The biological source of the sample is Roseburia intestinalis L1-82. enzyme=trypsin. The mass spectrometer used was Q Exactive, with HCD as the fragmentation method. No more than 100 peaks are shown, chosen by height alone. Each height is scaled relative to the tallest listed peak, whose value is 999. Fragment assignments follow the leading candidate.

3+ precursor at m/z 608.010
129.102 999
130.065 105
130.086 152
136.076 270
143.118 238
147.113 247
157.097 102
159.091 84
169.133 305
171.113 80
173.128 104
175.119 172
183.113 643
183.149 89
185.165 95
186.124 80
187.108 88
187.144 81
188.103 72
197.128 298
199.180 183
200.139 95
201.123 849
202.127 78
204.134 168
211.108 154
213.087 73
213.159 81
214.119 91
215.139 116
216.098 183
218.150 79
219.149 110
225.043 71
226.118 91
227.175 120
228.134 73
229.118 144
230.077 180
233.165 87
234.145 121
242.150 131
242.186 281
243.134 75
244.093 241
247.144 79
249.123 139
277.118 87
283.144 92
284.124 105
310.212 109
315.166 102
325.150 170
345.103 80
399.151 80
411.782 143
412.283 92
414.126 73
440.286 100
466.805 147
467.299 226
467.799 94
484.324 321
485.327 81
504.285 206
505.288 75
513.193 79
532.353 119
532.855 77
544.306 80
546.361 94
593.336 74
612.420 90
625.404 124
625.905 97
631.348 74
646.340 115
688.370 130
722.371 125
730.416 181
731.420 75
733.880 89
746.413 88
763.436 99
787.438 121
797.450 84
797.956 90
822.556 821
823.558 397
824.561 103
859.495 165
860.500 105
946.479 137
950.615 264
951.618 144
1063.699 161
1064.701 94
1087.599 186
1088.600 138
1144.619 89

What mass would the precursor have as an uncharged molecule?
That works out to 1821.008 Da: (m/z − 1.00728) × 3.

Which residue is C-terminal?
Arginine, written R.

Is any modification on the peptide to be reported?
Nope.

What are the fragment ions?
ion	m/z
a2	201.123
y7	822.556
y7+i	823.558
y4	484.324
y8	950.615
y4-NH3	467.299
y1	175.119
b3-H2O	325.150
y9	1063.699
b2-H2O	211.108
b2	229.118
y8+i	951.618
y7²⁺	411.782
y11²⁺	625.404
y9²⁺	532.353
PVI internal	310.212
y7+2i	824.561
a3	315.166
y11²⁺+i	625.905
y9+i	1064.701
y7²⁺+i	412.283
y14²⁺+i	797.956
y5	612.420
y14²⁺	797.450
y4+i	485.327
NDD internal	345.103
a2+i	202.127
y9²⁺+i	532.855

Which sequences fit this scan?
#1 EVNDDSVIQPLKPVIR	99%